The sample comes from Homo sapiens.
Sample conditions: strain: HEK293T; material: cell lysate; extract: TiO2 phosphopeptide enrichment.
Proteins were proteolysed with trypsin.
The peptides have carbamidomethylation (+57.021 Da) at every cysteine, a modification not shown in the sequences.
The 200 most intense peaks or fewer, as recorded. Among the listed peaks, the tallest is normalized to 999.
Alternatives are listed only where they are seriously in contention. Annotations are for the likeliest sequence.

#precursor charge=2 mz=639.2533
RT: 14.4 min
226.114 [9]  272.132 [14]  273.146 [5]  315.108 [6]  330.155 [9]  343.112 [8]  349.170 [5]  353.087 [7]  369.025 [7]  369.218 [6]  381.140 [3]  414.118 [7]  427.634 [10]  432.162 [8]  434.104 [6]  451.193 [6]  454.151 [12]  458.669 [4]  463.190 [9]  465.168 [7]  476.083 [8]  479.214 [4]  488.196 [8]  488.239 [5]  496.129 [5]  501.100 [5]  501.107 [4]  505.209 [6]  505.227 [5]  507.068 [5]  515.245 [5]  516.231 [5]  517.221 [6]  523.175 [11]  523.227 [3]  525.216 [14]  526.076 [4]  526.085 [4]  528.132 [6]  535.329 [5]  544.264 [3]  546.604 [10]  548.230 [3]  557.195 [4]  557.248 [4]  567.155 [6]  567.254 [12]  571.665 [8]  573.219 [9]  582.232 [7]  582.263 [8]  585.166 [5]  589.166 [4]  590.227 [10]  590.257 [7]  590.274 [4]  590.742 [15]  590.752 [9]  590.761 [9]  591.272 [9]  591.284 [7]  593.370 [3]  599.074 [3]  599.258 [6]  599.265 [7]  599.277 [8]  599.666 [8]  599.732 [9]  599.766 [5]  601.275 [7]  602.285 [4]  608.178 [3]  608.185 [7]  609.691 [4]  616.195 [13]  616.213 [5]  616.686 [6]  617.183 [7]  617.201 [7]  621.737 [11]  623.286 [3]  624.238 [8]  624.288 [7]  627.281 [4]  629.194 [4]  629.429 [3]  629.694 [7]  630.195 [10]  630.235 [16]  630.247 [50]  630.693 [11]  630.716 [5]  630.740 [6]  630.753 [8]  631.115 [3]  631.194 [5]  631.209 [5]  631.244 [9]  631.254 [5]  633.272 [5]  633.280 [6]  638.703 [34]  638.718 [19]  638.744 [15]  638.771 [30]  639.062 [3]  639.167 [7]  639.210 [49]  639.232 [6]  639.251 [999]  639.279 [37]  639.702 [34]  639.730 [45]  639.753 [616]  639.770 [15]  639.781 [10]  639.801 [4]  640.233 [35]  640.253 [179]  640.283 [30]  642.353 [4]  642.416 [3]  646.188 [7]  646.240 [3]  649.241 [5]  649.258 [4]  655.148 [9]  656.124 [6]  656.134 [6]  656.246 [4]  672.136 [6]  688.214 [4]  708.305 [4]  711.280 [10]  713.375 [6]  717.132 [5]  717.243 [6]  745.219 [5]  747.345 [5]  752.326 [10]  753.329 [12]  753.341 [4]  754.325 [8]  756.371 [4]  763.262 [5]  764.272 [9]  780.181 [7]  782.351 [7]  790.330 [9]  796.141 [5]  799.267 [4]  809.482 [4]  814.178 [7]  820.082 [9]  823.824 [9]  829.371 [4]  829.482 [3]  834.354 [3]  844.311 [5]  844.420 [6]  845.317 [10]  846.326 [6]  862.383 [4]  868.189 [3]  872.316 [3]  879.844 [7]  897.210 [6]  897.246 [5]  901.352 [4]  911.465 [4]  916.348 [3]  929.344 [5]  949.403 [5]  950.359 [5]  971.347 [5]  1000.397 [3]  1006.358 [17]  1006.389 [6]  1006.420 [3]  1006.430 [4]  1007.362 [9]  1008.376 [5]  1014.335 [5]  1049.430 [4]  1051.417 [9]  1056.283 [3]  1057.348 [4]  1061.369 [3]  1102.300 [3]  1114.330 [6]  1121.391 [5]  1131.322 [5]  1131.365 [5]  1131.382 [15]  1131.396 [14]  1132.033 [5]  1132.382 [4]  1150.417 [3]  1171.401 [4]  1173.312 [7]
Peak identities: no ion series assigned
Putative IDs: no peptide assigned
Measured neutral mass: 1276.492 Da